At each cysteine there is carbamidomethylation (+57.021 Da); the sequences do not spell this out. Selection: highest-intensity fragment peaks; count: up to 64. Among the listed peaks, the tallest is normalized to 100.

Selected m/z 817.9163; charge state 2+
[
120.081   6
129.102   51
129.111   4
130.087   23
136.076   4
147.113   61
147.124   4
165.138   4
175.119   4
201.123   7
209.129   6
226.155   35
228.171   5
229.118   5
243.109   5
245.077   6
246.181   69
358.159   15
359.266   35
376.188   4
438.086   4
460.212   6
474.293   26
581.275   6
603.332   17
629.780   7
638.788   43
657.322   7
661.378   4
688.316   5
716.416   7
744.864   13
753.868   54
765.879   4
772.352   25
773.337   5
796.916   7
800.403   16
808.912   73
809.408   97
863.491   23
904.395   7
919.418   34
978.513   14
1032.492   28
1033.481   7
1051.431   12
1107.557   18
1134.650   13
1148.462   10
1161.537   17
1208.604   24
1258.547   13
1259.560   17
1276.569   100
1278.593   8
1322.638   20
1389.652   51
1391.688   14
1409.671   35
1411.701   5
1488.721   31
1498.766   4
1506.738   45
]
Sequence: KPSNTEDFIEDIVK, probability 99%
Precursor error: -1.1 ppm
Intensity explained: 89%
Bond coverage: 13 of 13
Protein: ATP-dependent DNA helicase Q1 (RECQL, P46063)
Organism: Homo sapiens
Order taken from the database: none
Fragment assignments:
147.11 → y1
246.18 → y2
359.27 → y3
474.29 → y4
603.33 → y5
716.42 → y6
863.49 → y7
978.51 → y8
1107.56 → y9
1208.60 → y10
1322.64 → y11
1409.67 → y12
1506.74 → y13
753.87 → y13++
226.16 → b2
657.32 → b6
772.35 → b7
919.42 → b8
460.21 → b8++
1032.49 → b9
1161.54 → b10
581.28 → b10++
1276.57 → b11
638.79 → b11++
1389.65 → b12
1488.72 → b13
744.86 → b13++
129.10 → y1-H2O
130.09 → y1-NH3
228.17 → y2-H2O
209.13 → b2-NH3
1258.55 → b11-H2O
629.78 → b11-H2O++
808.91 → parent-H2O++
809.41 → parent-NH3++
201.12 → int(DI-CO)
229.12 → int(DI)
245.08 → int(ED)
358.16 → int(IED)
376.19 → int(DFI)
120.08 → F immonium
1259.56 → b11-H2O iso1

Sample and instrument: Material from Homo sapiens was analysed. Experimental condition: run type: fraction series; strain: MHCC97H; material: cells; health: hepatocellular carcinoma; method: Q Exactive, data-dependent LC-MS/MS; fraction: fraction 23. Method used for fragmentation: HCD.